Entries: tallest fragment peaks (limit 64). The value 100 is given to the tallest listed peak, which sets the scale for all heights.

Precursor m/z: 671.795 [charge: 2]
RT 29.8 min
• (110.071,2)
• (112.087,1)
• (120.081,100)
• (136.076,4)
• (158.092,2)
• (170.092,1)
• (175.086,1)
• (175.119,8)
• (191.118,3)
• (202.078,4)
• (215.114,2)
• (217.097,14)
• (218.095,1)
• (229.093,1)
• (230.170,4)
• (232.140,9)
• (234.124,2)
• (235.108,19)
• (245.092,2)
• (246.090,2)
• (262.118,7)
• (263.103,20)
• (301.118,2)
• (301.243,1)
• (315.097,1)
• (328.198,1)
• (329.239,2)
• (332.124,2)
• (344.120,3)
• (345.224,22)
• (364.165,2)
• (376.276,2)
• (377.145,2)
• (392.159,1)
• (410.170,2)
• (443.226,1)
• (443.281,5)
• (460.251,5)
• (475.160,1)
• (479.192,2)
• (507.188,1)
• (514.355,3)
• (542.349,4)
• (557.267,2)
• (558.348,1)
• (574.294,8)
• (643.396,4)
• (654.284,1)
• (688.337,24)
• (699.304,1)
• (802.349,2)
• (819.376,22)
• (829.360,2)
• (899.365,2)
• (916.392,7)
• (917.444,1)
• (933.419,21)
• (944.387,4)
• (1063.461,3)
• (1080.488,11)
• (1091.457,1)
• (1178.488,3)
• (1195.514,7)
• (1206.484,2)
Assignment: FDFNMNNDLGR
ID confidence: very high
Chemical formula: C57H83N17O19S
Backbone bonds with an ion: 10 of 10
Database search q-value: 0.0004
Stretches of unproven order: none
Fragment assignments: 175.119 y1, 232.140 y2, 345.224 y3, 460.251 y4, 574.294 y5, 688.337 y6, 819.376 y7, 933.419 y8, 1080.488 y9, 1195.514 y10, 263.103 b2, 410.170 b3, 158.092 y1-NH3, 215.114 y2-NH3, 328.198 y3-NH3, 443.226 y4-NH3, 557.267 y5-NH3, 802.349 y7-NH3, 916.392 y8-NH3, 1063.461 y9-NH3, 1178.488 y10-NH3, 245.092 b2-H2O, 392.159 b3-H2O, 507.188 b4-NH3, 235.108 a2, 218.095 internal-NM-CO, 229.093 internal-NN, 234.124 internal-FN-CO, 246.090 internal-NM, 262.118 internal-FN, 344.120 internal-NND, 377.145 internal-DFN, 475.160 internal-MNND, 112.087 imm R-NH3, 120.081 imm F

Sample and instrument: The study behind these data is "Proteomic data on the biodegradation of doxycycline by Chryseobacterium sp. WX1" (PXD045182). Organism: Chryseobacterium sp. P567. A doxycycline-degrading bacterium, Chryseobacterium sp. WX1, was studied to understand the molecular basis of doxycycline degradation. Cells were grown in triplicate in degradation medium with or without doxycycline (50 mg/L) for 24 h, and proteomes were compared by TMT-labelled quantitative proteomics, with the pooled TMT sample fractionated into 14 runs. The digesting enzyme was trypsin. Fragment spectra were generated by HCD and measured on Orbitrap Exploris 480.